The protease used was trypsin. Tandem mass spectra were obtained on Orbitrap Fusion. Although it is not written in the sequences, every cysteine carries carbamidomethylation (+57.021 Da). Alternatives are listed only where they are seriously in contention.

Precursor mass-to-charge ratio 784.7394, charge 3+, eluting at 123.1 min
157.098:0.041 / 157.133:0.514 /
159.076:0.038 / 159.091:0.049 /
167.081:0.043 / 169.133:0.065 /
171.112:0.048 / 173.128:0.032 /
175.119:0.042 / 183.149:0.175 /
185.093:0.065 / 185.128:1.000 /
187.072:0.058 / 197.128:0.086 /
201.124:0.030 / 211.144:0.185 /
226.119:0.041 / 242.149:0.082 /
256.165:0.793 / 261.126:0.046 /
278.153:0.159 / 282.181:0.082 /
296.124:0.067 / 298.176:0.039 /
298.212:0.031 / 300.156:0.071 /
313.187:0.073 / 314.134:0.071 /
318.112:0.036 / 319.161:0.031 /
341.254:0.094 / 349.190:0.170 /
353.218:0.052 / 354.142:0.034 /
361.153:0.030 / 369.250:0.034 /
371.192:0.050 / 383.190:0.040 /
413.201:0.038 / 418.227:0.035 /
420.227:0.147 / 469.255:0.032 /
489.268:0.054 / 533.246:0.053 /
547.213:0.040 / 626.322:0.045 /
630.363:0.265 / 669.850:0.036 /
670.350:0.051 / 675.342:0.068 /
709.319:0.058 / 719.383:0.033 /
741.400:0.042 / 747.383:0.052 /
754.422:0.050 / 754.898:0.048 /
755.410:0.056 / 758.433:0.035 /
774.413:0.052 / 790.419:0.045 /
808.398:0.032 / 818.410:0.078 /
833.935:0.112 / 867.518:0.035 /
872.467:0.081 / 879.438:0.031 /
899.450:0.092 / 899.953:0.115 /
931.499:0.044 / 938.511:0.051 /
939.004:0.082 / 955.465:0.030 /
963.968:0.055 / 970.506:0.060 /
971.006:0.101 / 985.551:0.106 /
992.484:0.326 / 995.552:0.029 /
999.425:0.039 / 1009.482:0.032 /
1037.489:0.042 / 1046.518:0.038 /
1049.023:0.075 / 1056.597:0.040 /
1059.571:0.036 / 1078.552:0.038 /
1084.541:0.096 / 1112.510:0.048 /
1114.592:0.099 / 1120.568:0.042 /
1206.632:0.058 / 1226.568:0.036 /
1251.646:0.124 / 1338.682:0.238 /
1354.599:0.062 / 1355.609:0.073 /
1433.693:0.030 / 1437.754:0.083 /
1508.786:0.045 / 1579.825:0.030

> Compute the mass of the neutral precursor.
2351.196 Da, from (m/z − 1.00728) × 3.

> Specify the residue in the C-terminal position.
Lysine [K].

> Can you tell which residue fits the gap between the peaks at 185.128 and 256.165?
Observed difference: 71.037. Matching residue: alanine (A). Residue mass: 71.037.

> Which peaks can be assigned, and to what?
a2 at 157.133, int(SA) at 159.076, int(LG) at 171.112, int(PL-CO) at 183.149, b2 at 185.128, int(GE) at 187.072, int(PL) at 211.144, int(QP) at 226.119, int(ALG) at 242.149, b3 at 256.165, y2-NH3 at 261.126, y2 at 278.153, int(PLA) at 282.181, int(LGE) at 300.156, int(AALG) at 313.187, int(GEM) at 318.112, a4 at 341.254, y3 at 349.190, int(PLAA) at 353.218, int(SHE) at 354.142, int(MSAA) at 361.153, b4 at 369.250, int(ALGE) at 371.192, y4 at 420.227, y11 2+ at 626.322, y6 at 630.363, y12 2+ at 669.850, y12 2+ M+1 at 670.350, y13 2+ at 719.383, y7-NH3 at 741.400, y14 2+ at 754.898, y15 2+ at 790.419, y16 2+ at 833.935, y8 at 872.467, y17 2+ at 899.450, y17 2+ M+1 at 899.953, y18-NH3 2+ at 955.465, y18 2+ at 963.968, y9 at 985.551, y19 2+ at 992.484, y20 2+ at 1049.023, y21 2+ at 1084.541, y10 at 1114.592, y11 at 1251.646, y12 at 1338.682, y13 at 1437.754, y14 at 1508.786, y15 at 1579.825

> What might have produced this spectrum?
LAALGEMSAAVSHELNQPLAAMK - 99%

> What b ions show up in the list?
b2, b3 and b4.

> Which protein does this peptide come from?
C4-dicarboxylate transport sensor protein DctB (SPO1891, Q5LS77, Ruegeria pomeroyi), residues 363 to 385.